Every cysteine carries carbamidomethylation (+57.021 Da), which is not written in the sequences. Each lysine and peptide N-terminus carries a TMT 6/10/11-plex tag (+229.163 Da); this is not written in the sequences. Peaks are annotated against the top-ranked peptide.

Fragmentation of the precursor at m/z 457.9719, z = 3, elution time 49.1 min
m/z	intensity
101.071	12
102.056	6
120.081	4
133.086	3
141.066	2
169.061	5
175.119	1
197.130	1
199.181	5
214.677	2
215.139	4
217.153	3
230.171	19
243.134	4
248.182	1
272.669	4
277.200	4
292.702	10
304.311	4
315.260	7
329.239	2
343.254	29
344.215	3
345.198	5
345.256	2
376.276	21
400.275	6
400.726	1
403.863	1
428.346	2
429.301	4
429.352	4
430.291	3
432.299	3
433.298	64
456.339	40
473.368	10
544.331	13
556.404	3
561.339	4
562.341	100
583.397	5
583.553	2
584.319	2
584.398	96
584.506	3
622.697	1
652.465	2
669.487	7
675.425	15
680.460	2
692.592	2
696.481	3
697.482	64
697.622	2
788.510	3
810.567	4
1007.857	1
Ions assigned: 101.071 immonium Q, 102.056 immonium E, 215.139 internal-IE-CO, 217.153 y2 2+, 230.171 intact tag, 243.134 internal-IE, 272.669 y3-H2O 2+, 315.260 a1, 343.254 b1, 376.276 y1, 428.346 a2, 433.298 y2, 456.339 b2, 544.331 y3-H2O, 556.404 a3, 562.341 y3, 584.398 b3, 669.487 a4, 675.425 y4, 680.460 b4-NH3, 697.482 b4, 788.510 y5, 810.567 b5
Proposed peptide: IIQLIEGK, high, 99%
Mods: only the fixed ones | Intensity explained: 82% | Backbone bonds with an ion: 7 of 7 | Protein's organism: Rattus norvegicus | Neutral mass: 1370.894 Da | Order not fixed by the main ion series: none

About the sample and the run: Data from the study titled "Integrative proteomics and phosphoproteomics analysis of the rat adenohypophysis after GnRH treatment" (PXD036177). organism=Rattus norvegicus. Proteins were proteolysed with trypsin. Which instrument and fragmentation? Q Exactive HF and HCD.